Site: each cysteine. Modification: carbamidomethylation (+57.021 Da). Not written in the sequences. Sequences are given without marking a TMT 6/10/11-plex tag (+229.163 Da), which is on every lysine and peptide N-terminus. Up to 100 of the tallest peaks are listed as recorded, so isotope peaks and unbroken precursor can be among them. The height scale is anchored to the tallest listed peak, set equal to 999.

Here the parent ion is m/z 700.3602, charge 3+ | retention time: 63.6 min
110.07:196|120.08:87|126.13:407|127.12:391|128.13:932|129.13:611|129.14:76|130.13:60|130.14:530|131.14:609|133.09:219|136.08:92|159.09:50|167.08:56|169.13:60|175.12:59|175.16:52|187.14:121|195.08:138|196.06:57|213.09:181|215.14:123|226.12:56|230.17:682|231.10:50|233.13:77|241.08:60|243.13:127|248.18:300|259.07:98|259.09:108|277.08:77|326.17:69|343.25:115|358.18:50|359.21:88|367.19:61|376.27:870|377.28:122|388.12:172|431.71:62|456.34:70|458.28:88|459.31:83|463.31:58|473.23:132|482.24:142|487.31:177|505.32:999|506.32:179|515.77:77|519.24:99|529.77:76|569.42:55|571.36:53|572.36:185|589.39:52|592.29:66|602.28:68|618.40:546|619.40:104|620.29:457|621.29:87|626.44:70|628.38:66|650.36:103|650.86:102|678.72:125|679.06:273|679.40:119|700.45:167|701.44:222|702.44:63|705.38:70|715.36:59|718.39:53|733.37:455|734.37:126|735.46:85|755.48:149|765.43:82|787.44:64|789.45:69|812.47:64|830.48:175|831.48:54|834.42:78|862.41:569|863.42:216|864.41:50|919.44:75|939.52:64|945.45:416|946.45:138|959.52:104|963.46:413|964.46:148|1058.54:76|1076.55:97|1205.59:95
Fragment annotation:
- 376.27: y(1) +K
- 505.32: y(2) +E
- 618.40: y(3) +L
- 765.43: y(4) +M[Oxidation]
- 359.21: b(1) +E
- 519.24: b(2) +C
- 620.29: b(3) +T
- 733.37: b(4) +L
- 862.41: b(5) +E
- 963.46: b(6) +T
- 1076.55: b(7) +L
- 1205.59: b(8) +E
- 487.31: y(2)-H2O
- 701.44: y(4)-CH4SO
- 830.48: y(5)-CH4SO
- 959.52: y(6)-CH4SO
- 602.28: b(3)-H2O
- 715.36: b(4)-H2O
- 945.45: b(6)-H2O
- 1058.54: b(7)-H2O
- 592.29: a(3)
- 705.38: a(4)
- 834.42: a(5)
- 187.14: int(TL-CO)
- 213.09: int(ET-H2O)
- 215.14: int(TL)
- 231.10: int(ET)
- 241.08: int(EE-H2O)
- 243.13: int(LE)
- 259.07: int(EM[Oxidation]-H2O)
- 259.09: int(EE)
- 277.08: int(EM[Oxidation])
- 230.17: intact tag
- 126.13: reporter ion
- 127.12: reporter ion
- 128.13: reporter ion
- 129.13: reporter ion
- 129.14: reporter ion
- 130.13: reporter ion
- 130.14: reporter ion
- 131.14: reporter ion
- 377.28: y(1) 13C
- 506.32: y(2) 13C
- 619.40: y(3) 13C
- 621.29: b(3) 13C
- 702.44: y(4)-CH4SO 13C
- 734.37: b(4) 13C
- 831.48: y(5)-CH4SO 13C
- 863.42: b(5) 13C
- 864.41: b(5) 13C2
- 946.45: b(6)-H2O 13C
- 964.46: b(6) 13C
Suggested sequence: ECTLETLEEM[Oxidation]LEK 0.99
Mods: oxidation on M10
Monoisotopic mass: 2098.0580 Da
Share of listed intensity explained: 73%
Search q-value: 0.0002
Observed mass: 2098.059 Da

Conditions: Proteolysis was carried out with trypsin.